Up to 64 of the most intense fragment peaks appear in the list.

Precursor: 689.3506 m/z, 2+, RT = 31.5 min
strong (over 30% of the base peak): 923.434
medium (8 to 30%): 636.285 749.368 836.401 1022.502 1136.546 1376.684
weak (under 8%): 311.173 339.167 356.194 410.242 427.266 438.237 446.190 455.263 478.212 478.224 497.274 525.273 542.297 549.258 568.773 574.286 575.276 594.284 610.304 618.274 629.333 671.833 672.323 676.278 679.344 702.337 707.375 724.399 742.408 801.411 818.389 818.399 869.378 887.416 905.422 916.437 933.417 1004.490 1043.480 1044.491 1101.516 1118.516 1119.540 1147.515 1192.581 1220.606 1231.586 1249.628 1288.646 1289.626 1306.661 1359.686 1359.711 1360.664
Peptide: AGLNVSSISADDTK [confident, 99%]
Precursor mass error: +6.0 ppm
Explained intensity: 74%
Precursor neutral mass: 1376.687 Da
Order not fixed by the main ion series: D11-T13
What each peak is:
- y9, 923.43
- y10, 1022.50
- y8, 836.40
- y6, 636.29
- y11, 1136.55
- y7, 749.37
- b5, 455.26
- y9-H2O, 905.42
- a5, 427.27
- b4, 356.19
- y5, 549.26
- b5-NH3, 438.24
- y8-H2O, 818.39
- y12, 1249.63
- b6, 542.30
- y6-H2O, 618.27
- y13-H2O, 1288.65
- y11++, 568.77
- b8-H2O, 724.40
- y10-H2O, 1004.49
- b4-NH3, 339.17
- y13, 1306.66
- y13-NH3, 1289.63
- b8, 742.41
- y4, 478.21
- b6-NH3, 525.27
- b7, 629.33
- b13, 1231.59

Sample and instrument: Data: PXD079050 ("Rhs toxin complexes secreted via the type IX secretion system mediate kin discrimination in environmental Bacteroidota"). Organism(s): Chryseobacterium nematophagum. Digestion: trypsin. Instrument: timsTOF HT.